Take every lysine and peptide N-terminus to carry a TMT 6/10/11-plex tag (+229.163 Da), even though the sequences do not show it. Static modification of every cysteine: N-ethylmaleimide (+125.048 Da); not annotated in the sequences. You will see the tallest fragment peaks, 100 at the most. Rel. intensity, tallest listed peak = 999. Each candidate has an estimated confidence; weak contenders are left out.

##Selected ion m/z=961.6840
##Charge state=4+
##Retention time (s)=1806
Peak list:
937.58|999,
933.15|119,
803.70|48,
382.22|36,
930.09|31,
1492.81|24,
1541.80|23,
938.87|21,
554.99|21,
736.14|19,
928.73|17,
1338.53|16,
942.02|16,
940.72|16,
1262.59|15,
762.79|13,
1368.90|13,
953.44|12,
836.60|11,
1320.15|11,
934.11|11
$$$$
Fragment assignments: y5^2 (382.22), y8^2 +TED (554.99), y19-H3PO4^3 (803.70), precursor-H3PO4^4 (937.58)
Best hit: STGVSFWTQDS(+79.97)DENEQERQSDTEDGSSKR - 20% or STGVSFWTQDSDENEQERQS(+79.97)DTEDGSSKR - 10% or MMLPPECGDLLMEEYMGDTEDPETLQAQFR - 10% or STGVS(+79.97)FWTQDSDENEQERQSDTEDGSSKR - 5% or another sequence or form - 55%
Measured neutral mass: 3842.707 Da

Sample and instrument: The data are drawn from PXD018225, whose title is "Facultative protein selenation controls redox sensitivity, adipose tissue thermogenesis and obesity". The material is from Mus musculus. Protein digestion was performed with trypsin. How were the spectra acquired? On LTQ Orbitrap Velos, using CID. Expect fragment mass errors of up to 0.5 m/z.